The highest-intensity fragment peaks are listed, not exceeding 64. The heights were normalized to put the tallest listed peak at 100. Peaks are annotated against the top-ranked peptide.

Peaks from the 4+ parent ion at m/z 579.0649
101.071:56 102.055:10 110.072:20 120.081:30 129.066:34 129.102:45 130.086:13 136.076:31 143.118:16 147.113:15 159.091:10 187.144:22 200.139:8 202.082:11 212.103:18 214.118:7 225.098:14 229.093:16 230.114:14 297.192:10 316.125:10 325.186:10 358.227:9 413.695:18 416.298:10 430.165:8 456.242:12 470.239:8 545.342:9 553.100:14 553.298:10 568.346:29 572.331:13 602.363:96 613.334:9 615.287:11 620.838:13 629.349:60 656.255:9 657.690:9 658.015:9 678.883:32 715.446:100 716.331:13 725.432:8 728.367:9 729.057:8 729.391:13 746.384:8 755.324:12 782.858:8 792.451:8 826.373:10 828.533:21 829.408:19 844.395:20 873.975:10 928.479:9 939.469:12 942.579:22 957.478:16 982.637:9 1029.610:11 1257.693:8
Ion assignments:
  147.113 y1 +K
  416.298 y3 +RL
  545.342 y4 +E
  602.363 y5 +G
  715.446 y6 +L
  358.227 y6^2
  828.533 y7 +I
  942.579 y8 +N
  1029.610 y9 +S
  572.331 y10^2 +N
  1257.693 y11 +N
  629.349 y11^2
  678.883 y12^2 +V
  792.451 y14^2 +NI
  873.975 y15^2 +Y
  657.690 y17^3 +SH
  729.057 y19^3 +TL
  129.066 b2 +GA
  230.114 b3 +T
  844.395 b8
  957.478 b9 +I
  129.102 y1-H2O
  130.086 y1-NH3
  200.139 y3-NH3^2
  620.838 y11-NH3^2
  212.103 b3-H2O
  325.186 b4-H2O
  413.695 b8-H2O^2
  939.469 b9-H2O
  470.239 b9-H2O^2
  101.071 a2
  202.082 internal NS
  214.118 internal VN
  225.098 internal SH
  229.093 internal NN
  316.125 internal NNS
  430.165 internal NNSN
  102.055 immonium E
  110.072 immonium H
  136.076 immonium Y
  729.391 y19^3 iso1
Assignment: GATLSHYNIVNNSNILGERLK, probability 0.99
Mods: none | Theoretical neutral mass: 2312.2237 Da | Precursor mass error: +2.9 ppm | Explained intensity: 74% | Bonds covered: 17 of 20 | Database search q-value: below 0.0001 | From protein: Medium-chain acyl-CoA ligase ACSF2, mitochondrial (ACSF2, Q96CM8) | Position in protein: 272-292 | Species: Homo sapiens | Neutral mass: 2312.230 Da | Order taken from the database: G1-A2, S5-H6, R19-L20

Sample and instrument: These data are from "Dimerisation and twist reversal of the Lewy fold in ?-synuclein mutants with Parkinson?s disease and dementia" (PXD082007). Organism of origin: Homo sapiens. Recorded for this sample: material: brain; extract: sarkosyl-insoluble fraction; clinical group: Parkinson's disease; method: label-free LC-MS/MS, Q Exactive Plus. The digesting enzyme was trypsin. For these spectra the fragmentation method was HCD.